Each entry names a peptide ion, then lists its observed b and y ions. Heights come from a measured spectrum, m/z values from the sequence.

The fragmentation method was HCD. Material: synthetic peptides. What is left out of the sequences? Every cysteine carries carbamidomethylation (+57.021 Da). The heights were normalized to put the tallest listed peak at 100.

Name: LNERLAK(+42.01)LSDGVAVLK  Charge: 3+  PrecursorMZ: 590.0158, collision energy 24
147.113;4 y1
228.134;8 b2
260.197;7 y2
349.203;1 b6 2+
357.177;1 b3
359.265;3 y3
394.729;8 y8 2+
430.302;7 y4
434.256;80 b7 2+
451.271;9 y9 2+
490.798;29 b8 2+
513.278;3 b4
529.371;3 y5
534.314;23 b9 2+
536.324;9 y10 2+
571.843;2 y11 2+
586.392;29 y6
591.828;9 b10 2+
620.338;3 b11 2+
626.362;4 b5
669.872;1 b12 2+
697.399;18 b6
701.419;47 y7
705.391;6 b13 2+
706.435;7 y13 2+
754.925;4 b14 2+
770.956;40 y14 2+
788.451;100 y8
827.978;40 y15 2+
867.505;43 b7
901.535;40 y9
980.589;11 b8
1071.641;4 y10

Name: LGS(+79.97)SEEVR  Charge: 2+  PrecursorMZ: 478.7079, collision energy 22
171.113;59 b2
175.119;50 y1
274.187;29 y2
338.111;28 b3
403.230;33 y3
532.273;32 y4
619.305;54 y5
786.303;65 y6
843.324;100 y7

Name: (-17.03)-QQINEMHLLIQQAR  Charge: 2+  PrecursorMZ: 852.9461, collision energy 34
175.119;55 y1
240.098;37 b2
246.156;10 y2
353.182;29 b3
374.215;19 y3
467.225;25 b4
489.796;21 y8 2+
502.273;45 y4
596.267;76 b5
615.357;50 y5
676.859;16 y11 2+
728.441;100 y6
733.401;10 y12 2+
841.525;99 y7
864.367;35 b7
977.451;21 b8
978.584;87 y8
1090.535;17 b9
1109.625;42 y9
1203.619;10 b10
1238.667;21 y10
1352.710;23 y11

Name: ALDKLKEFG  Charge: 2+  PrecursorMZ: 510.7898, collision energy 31
185.128;49 b2
223.108;57 y2
300.155;12 b3
352.150;4 y3
361.216;13 y6 2+
399.740;9 b7 2+
418.729;43 y7 2+
428.250;8 b4
473.274;22 b8 2+
475.271;45 y8 2+
480.245;40 y4
541.334;24 b5
593.329;41 y5
669.429;8 b6
721.424;35 y6
798.472;27 b7
836.451;100 y7
949.535;6 y8

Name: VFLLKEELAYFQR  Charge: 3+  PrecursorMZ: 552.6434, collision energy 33
175.119;45 y1
247.144;45 b2
303.178;20 y2
360.228;22 b3
450.246;78 y3
592.309;61 y9 2+
613.309;100 y4
648.851;8 y10 2+
684.346;88 y5
705.393;10 y11 2+
797.430;47 y6
859.492;18 b7
926.473;57 y7
1055.516;99 y8
1183.611;41 y9
1296.695;7 y10

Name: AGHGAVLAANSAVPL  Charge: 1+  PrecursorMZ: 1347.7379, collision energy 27
394.183;3 b5
493.252;10 b6
606.336;12 b7
677.373;15 b8
748.410;15 b9
862.453;9 b10
949.485;9 b11
1020.522;22 b12
1119.591;100 b13
1216.643;1 b14
1219.679;3 y13

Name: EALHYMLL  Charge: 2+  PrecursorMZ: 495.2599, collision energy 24
132.102;98 y1
201.087;6 b2
245.186;45 y2
373.171;8 b6 2+
429.713;7 b7 2+
451.230;7 b4
614.293;15 b5
745.334;97 b6
789.433;10 y6
858.418;100 b7

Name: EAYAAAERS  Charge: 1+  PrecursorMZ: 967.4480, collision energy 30
201.087;31 b2
262.151;100 y2
364.150;45 b3
435.187;59 b4
506.225;38 b5
577.262;46 b6
604.305;28 y6
767.368;37 y7
838.405;80 y8
862.405;89 b8